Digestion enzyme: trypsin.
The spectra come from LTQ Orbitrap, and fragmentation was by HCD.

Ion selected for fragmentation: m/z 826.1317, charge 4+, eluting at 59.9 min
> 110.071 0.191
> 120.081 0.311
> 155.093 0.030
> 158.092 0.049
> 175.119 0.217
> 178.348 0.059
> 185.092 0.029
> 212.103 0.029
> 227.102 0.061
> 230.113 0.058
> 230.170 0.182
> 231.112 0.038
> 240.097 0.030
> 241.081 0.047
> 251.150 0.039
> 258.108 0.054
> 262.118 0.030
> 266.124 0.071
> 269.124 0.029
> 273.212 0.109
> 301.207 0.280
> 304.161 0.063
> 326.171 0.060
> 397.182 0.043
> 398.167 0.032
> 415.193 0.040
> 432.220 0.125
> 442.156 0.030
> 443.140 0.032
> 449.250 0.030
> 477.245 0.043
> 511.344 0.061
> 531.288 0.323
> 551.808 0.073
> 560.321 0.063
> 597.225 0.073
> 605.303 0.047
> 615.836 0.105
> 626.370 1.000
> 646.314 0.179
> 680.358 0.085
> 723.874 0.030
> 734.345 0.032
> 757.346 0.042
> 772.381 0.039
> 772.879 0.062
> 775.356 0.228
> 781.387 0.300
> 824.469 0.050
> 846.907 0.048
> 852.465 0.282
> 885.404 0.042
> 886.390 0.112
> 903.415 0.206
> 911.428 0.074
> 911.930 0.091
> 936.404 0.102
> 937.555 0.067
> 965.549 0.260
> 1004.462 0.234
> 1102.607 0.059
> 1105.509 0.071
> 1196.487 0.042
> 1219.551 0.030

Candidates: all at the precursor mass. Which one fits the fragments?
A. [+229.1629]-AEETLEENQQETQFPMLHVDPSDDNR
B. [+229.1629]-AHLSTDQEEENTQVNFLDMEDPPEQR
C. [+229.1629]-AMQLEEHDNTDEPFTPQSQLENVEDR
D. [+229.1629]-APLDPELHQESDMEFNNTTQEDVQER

Choose D, [+229.1629]-APLDPELHQESDMEFNNTTQEDVQER.

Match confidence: 99%
Annotation: 626.370 [b4], 531.288 [y4], 120.081 [immonium F], 781.387 [b12 2+], 852.465 [b6], 301.207 [b1], 965.549 [b7], 1004.462 [y8], 775.356 [y6], 175.119 [y1], 903.415 [y7], 110.071 [immonium H], 230.170 [cleaved tag], 646.314 [y5], 432.220 [y3], 886.390 [y7-NH3], 273.212 [a1], 615.836 [b9 2+], 911.930 [b14 2+ iso1], 680.358 [b10 2+], 911.428 [b14 2+], 551.808 [b8 2+], 266.124 [internal HQ], 1105.509 [y9], 937.555 [a7], 304.161 [y2], 772.879 [b12-NH3 2+], 227.102 [internal PE], 511.344 [b3], 326.171 [internal PLD], 1102.607 [b8], 230.113 [internal TQ], 258.108 [internal QE], 824.469 [a6], 158.092 [y1-NH3], 846.907 [b13 2+], 605.303 [internal PELHQ], 477.245 [internal PELH], 885.404 [y7-H2O], 757.346 [y6-H2O], 415.193 [y3-NH3], 251.150 [internal LH], 772.381 [b12-H2O 2+], 734.345 [internal PELHQE], 240.097 [internal QE-H2O], 1219.551 [y10], 723.874 [b11 2+], 262.118 [internal FN], 212.103 [internal TQ-H2O]